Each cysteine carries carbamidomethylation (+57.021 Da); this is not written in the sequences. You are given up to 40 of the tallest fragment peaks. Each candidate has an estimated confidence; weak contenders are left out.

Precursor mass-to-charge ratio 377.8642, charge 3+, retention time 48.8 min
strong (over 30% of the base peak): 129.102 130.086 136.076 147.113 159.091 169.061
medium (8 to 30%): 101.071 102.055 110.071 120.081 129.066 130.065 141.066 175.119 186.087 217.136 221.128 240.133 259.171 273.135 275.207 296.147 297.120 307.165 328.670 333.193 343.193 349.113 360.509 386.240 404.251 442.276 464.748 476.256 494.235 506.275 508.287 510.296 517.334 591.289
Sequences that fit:
* EGQNWLEKK, probability 99%
Mods: none
Chemical formula: C50H78N14O16
Matched intensity: 44%
Bonds covered: 4 of 8
Organism: Mus musculus
Stretches of unproven order: E1-W5
What each peak is: {"y1": 147.113, "y2": 275.207, "y3": 404.251, "y4": 517.334, "y4^2": 259.171, "y1-H2O": 129.102, "y1-NH3": 130.086, "y3-H2O": 386.240, "y7-NH3^2": 464.748, "b2-H2O": 169.061, "b3-H2O": 297.120, "a1": 102.055, "immonium Q": 101.071, "immonium W": 159.091}

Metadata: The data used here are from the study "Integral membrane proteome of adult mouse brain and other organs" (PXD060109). The sample is from Mus musculus. Experimental condition: genotype: wild type; material: spleen; extract: integral membrane fraction (carbonate-extracted); time: adult. For digestion, trypsin was used.